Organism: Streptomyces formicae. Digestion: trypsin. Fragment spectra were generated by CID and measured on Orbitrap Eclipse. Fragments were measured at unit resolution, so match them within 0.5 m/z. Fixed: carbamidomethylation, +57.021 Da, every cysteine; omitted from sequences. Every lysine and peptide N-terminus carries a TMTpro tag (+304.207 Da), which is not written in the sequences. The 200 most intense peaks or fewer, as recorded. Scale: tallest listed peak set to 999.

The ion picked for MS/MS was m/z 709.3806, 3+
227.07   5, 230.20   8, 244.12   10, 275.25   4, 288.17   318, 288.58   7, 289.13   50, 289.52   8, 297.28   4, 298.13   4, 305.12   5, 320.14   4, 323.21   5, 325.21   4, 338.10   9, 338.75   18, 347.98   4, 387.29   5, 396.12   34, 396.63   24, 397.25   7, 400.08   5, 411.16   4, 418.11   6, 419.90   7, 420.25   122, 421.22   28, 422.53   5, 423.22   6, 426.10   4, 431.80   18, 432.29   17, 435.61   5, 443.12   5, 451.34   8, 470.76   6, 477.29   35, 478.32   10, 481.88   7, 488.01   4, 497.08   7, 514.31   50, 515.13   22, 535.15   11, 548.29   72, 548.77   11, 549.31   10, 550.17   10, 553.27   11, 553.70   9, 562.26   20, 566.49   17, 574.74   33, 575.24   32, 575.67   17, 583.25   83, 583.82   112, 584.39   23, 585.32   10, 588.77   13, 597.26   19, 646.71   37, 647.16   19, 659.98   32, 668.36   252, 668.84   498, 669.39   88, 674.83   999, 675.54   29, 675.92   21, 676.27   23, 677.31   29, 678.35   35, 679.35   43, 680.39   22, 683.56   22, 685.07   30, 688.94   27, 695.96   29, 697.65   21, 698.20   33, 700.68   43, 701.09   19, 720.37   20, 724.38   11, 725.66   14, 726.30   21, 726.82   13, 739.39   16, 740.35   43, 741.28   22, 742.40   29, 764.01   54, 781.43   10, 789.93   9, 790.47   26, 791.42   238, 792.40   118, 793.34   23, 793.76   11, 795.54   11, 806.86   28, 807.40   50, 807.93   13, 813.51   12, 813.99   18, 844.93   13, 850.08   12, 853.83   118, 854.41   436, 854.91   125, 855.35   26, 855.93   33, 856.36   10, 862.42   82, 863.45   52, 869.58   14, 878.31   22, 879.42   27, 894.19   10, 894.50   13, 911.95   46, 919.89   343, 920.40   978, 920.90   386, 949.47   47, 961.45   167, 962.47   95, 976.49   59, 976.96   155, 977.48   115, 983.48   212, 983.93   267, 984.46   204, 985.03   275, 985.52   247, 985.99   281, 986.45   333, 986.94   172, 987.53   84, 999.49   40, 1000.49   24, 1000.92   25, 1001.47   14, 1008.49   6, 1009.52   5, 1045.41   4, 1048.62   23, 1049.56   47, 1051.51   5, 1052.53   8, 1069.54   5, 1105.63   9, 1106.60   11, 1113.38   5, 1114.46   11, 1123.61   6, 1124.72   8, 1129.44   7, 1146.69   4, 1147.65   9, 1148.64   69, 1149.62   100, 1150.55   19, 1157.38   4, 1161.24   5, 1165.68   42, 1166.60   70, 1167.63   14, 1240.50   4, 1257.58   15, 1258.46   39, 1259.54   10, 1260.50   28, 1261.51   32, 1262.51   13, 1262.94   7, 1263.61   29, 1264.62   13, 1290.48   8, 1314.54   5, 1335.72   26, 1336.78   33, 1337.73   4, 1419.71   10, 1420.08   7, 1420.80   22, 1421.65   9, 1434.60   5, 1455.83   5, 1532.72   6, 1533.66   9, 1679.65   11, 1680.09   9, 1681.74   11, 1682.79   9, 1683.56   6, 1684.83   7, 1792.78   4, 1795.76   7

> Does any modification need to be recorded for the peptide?
No modifications to list.

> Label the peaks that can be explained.
288.17 (y2+); 420.25 (b1+); 421.22 (b1+ 13C); 477.29 (b2+); 478.32 (b2+ 13C); 514.31 (y4+); 515.13 (y4+ 13C); 548.29 (b3+); 583.82 (y12++); 668.84 (y14++); 676.27 (b4+); 791.42 (b5+); 792.40 (b5+ 13C); 806.86 (b15++); 854.41 (y18++); 862.42 (b6+); 863.45 (b6+ 13C); 920.40 (b17++); 961.45 (b7+); 962.47 (b7+ 13C); 976.96 (b18++); 1165.68 (y12+); 1335.72 (y14+)

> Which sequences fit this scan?
1. DGAQDAVPAGAGAARPEIR: 0.99